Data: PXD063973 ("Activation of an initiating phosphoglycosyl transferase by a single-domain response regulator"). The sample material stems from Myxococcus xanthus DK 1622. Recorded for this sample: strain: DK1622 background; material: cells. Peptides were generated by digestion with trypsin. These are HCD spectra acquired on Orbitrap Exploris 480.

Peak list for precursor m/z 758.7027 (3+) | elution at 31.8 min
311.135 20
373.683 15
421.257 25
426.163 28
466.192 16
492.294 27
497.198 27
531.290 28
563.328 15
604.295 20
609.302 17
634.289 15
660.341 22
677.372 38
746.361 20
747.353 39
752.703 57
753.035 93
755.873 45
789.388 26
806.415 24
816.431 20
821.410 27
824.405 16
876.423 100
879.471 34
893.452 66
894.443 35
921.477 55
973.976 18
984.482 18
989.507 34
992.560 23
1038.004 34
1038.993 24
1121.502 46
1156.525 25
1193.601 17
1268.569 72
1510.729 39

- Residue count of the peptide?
  Peptide length = 22 residues.

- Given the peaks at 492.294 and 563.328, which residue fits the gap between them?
  The interval measures 71.034 and matches alanine (A), residue mass 71.037.

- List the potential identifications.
  * (pyro)-QAGADAIHPGYGFLSENAAFVR | 0.99

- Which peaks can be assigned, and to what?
  311.135 (b4), 421.257 (y3), 426.163 (b5), 492.294 (y4), 497.198 (b6), 563.328 (y5), 660.341 (y6-NH3), 677.372 (y6), 747.353 (b8), 752.703 (precursor-H2O+++), 753.035 (precursor-NH3+++), 755.873 (y14-NH3++), 789.388 (y7-NH3), 806.415 (y7), 824.405 (y15-NH3++), 876.423 (y8-NH3), 893.452 (y8), 973.976 (y18-NH3++), 989.507 (y9-NH3), 1038.004 (y20-NH3++), 1121.502 (b12), 1193.601 (y11-NH3), 1268.569 (b13), 1510.729 (y14-NH3)